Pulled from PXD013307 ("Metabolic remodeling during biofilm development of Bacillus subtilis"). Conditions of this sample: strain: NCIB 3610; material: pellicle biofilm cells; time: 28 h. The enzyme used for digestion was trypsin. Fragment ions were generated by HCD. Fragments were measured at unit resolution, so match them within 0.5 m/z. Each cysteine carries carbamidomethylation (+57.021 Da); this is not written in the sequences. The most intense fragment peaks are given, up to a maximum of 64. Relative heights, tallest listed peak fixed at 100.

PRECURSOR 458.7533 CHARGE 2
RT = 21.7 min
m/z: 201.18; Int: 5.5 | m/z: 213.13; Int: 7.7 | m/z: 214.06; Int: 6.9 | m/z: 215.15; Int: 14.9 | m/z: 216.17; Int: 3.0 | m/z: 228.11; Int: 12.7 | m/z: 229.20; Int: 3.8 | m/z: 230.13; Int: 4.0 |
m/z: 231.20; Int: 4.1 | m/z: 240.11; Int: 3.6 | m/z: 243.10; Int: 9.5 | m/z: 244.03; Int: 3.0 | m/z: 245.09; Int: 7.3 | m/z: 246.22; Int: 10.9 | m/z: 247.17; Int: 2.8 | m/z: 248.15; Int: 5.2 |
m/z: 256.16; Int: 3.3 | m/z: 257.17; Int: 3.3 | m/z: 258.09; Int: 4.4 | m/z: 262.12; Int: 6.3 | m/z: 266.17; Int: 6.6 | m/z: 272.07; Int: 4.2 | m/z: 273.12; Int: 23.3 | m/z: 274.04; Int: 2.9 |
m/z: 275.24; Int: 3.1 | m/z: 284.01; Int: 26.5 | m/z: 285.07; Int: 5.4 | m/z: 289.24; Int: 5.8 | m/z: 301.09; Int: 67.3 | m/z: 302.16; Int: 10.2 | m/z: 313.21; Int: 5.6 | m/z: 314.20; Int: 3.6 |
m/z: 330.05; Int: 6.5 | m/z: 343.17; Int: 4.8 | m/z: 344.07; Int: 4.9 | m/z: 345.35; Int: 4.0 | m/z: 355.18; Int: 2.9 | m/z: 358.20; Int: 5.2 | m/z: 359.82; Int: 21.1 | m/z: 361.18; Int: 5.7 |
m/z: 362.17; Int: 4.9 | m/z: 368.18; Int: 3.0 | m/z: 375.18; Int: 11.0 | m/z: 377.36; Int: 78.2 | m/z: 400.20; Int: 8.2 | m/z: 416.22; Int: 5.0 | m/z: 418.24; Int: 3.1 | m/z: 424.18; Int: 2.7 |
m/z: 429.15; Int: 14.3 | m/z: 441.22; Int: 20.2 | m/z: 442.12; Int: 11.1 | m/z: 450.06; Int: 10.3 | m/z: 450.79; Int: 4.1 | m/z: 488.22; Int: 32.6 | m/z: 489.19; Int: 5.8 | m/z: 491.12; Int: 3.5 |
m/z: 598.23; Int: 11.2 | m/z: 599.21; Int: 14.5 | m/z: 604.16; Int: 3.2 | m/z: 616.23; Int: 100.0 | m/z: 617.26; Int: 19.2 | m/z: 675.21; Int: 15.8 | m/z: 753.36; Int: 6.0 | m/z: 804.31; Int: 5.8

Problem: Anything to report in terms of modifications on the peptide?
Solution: No, there is none to report.

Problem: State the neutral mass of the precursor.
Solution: Using (m/z − 1.00728) × 2, the mass is 915.492 Da.

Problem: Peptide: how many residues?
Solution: Peptide length = 7 residues.

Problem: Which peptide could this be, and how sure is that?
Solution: YHQLLSR
Assignment confidence: 0.98

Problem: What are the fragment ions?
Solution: 262.12 is y2 | 273.12 is a2 | 284.01 is b2-NH3 | 301.09 is b2 | 358.20 is y3-NH3 | 375.18 is y3 | 377.36 is y6^2 | 429.15 is b3 | 488.22 is y4 | 489.19 is y4 M+1 | 598.23 is y5-H2O | 599.21 is y5-NH3 | 616.23 is y5 | 617.26 is y5 M+1 | 753.36 is y6

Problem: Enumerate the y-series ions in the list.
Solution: y2, y3, y4, y5 and y6.